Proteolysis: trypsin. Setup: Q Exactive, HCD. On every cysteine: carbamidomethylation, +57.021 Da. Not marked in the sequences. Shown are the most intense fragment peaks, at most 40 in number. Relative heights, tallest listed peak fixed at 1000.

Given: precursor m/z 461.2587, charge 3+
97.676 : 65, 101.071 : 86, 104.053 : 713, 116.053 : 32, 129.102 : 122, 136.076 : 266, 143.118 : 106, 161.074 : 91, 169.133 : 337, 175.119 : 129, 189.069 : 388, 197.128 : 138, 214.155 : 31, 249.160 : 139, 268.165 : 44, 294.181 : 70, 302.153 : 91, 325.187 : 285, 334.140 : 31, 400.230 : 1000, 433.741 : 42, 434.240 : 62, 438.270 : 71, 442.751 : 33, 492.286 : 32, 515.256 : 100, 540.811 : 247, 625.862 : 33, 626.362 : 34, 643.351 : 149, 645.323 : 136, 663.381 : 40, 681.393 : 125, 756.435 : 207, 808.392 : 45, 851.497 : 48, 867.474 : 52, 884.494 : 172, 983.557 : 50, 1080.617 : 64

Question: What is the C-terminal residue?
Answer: R, arginine.

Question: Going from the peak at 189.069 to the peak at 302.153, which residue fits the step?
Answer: With a residue mass of 113.084, leucine or isoleucine (L/I) matches the gap of 113.084.

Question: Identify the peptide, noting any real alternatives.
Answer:
* MGLPVQLKDPQR	almost certain

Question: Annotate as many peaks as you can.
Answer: 400.230 is y3, 104.053 is immonium M, 189.069 is b2, 169.133 is internal-PV-CO, 325.187 is internal-PVQ, 540.811 is y9^2, 756.435 is y6, 884.494 is y7, 643.351 is y5, 197.128 is internal-PV, 175.119 is y1, 681.393 is internal-PVQLKD, 515.256 is y4, 302.153 is b3, 161.074 is a2, 101.071 is immonium Q, 438.270 is internal-LPVQ, 1080.617 is y9, 434.240 is y7-NH3^2, 867.474 is y7-NH3, 983.557 is y8, 268.165 is internal-GLP, 433.741 is y7-H2O^2, 626.362 is y11^2 iso1, 442.751 is y7^2, 625.862 is y11^2, 492.286 is y8^2

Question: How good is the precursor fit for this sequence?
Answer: Theory gives m/z 461.2589; the error is then -0.4 ppm.

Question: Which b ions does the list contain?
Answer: b2 and b3.

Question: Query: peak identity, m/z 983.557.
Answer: m/z 983.557 is assigned as y8, that is, the last 8 residues (VQLKDPQR), charge 1+.

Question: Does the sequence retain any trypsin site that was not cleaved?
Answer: Missed after K8; count 1.